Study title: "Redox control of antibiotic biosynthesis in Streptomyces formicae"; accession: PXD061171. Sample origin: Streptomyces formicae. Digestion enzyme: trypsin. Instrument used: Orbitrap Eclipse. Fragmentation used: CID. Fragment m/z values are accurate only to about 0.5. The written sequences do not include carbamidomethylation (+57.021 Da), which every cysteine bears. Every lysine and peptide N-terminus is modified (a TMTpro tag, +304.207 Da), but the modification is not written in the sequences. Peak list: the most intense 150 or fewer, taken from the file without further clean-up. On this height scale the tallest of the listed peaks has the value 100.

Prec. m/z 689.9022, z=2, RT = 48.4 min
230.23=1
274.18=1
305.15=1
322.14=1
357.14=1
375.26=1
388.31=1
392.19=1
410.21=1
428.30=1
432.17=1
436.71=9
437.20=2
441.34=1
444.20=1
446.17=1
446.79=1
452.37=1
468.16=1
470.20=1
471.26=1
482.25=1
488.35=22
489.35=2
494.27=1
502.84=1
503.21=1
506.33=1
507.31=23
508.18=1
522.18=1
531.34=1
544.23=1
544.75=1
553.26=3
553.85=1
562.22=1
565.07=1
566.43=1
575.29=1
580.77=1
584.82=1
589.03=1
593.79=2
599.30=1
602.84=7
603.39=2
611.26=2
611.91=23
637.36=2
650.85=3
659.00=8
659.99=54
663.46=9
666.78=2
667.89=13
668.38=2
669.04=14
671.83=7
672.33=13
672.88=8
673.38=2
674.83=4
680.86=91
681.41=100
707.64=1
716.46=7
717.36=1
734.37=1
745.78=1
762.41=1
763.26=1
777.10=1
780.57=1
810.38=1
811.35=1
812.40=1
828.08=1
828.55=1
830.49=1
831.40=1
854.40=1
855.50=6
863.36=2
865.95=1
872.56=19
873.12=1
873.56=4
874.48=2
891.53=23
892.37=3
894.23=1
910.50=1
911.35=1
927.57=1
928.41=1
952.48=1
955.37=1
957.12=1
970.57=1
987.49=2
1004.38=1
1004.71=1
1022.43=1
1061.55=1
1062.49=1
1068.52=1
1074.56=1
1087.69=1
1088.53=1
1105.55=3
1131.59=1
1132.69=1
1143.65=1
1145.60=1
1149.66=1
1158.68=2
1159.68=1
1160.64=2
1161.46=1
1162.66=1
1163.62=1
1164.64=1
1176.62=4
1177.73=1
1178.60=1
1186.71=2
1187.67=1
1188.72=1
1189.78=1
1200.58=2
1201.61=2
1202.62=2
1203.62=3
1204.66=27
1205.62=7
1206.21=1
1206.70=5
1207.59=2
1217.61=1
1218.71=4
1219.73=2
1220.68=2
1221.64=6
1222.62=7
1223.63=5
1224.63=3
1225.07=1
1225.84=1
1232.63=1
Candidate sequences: {"SDRVEITVR": 0.99}
Mods: only the fixed ones
Calculated mass: 1377.7901 Da
Precursor mass error: -0.2 ppm
Explained intensity: 40%
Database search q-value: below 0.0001
Protein: Ribosome hibernation promoting factor (hpf, A0A291Q904)
Position in protein: 55-63
Organism: Streptomyces formicae
Precursor neutral mass: 1377.790 Da
Order not fixed by the main ion series: S1-D2, V4-E5, I6-T7
Peak annotations: 488.35: y4; 716.46: y6; 872.56: y7; 436.71: y7++; 507.31: b2; 663.46: b3; 891.53: b5; 1105.55: b7; 1204.66: b8; 602.84: b8++; 855.50: y7-NH3; 1186.71: b8-H2O; 1176.62: a8; 680.86: prec-H2O++; 508.18: b2 13C; 717.36: y6 13C; 892.37: b5 13C; 1205.62: b8 13C